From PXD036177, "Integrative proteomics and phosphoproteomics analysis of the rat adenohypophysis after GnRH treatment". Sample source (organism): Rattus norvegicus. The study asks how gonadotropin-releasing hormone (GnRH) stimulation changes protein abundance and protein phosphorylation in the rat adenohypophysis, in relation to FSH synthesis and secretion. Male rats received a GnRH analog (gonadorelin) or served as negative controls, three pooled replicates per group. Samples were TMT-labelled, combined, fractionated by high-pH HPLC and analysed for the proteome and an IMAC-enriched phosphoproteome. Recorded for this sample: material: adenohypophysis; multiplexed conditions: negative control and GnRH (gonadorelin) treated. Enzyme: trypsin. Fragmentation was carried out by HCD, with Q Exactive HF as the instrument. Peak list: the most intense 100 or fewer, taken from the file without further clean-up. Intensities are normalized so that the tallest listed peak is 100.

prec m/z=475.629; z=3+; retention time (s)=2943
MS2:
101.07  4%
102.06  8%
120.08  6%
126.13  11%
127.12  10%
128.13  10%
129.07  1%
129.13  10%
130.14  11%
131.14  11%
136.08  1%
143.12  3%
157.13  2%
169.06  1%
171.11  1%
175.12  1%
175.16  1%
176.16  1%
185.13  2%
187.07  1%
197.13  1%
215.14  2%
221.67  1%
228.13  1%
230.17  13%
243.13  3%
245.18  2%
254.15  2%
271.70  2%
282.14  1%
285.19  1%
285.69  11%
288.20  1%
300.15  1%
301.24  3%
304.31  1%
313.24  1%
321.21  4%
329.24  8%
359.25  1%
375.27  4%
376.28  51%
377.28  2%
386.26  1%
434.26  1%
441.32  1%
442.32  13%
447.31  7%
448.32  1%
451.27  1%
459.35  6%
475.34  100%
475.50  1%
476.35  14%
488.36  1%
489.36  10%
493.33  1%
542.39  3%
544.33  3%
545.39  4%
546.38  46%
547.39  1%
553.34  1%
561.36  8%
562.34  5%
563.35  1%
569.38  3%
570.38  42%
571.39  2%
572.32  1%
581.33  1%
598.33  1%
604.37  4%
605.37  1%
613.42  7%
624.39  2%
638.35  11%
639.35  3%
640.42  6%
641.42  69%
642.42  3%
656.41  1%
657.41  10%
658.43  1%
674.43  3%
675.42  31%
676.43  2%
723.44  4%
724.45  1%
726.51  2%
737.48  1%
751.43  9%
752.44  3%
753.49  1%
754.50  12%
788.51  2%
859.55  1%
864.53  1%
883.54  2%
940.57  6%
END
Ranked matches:
1) (tmt)-FGFGLLNAK(tmt) (70%)
2) (tmt)-VFQFLNAK(tmt) (25%)
Ion assignments, taking the likeliest candidate: 376.28 [y1], 230.17 [cleaved tag], 126.13 [tag reporter], 131.14 [tag reporter], 130.14 [tag reporter], 638.35 [b4], 657.41 [y4-NH3], 128.13 [tag reporter], 129.13 [tag reporter], 127.12 [tag reporter], 751.43 [b5], 561.36 [y3], 447.31 [y2], 120.08 [Imm-F], 723.44 [a5], 752.44 [b5 isotope], 544.33 [y3-NH3], 639.35 [b4 isotope], 448.32 [y2 isotope], 581.33 [b3], 724.45 [a5 isotope], 359.25 [y1-NH3], 864.53 [b6], 434.26 [b2], 553.34 [a3]